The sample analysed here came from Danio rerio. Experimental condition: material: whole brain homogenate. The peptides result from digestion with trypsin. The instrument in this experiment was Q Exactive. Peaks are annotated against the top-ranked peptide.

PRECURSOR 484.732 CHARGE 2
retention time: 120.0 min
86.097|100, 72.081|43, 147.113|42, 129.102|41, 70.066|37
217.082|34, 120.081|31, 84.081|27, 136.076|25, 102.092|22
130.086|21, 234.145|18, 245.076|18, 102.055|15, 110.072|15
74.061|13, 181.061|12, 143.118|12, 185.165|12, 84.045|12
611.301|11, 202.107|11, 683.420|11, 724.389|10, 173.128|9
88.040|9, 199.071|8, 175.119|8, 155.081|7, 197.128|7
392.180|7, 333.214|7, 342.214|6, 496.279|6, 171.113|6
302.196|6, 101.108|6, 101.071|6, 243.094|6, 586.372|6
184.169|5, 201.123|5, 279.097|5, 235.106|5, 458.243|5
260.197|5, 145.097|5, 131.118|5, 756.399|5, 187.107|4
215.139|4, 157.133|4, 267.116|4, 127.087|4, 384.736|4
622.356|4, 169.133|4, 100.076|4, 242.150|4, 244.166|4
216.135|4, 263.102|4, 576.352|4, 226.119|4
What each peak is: 72.08 immonium V | 84.05 immonium E-H2O | 84.08 immonium K-NH3 | 86.10 immonium L/I | 88.04 a1 | 101.11 immonium K | 102.06 immonium E | 129.10 y1-H2O | 130.09 y1-NH3 | 136.08 immonium Y | 147.11 y1 | 187.11 internal-VS | 216.14 y2-H2O | 217.08 a2 | 234.15 y2 | 245.08 b2 | 279.10 internal-DY | 333.21 y3 | 392.18 internal-LDY | 496.28 y4 | 611.30 y5 | 724.39 y6
First choice: DELDYVSK (99%)
Mods: none
Elemental formula: C42H65N9O17
Monoisotopic mass: 967.4498 Da
Bonds covered: 6 of 7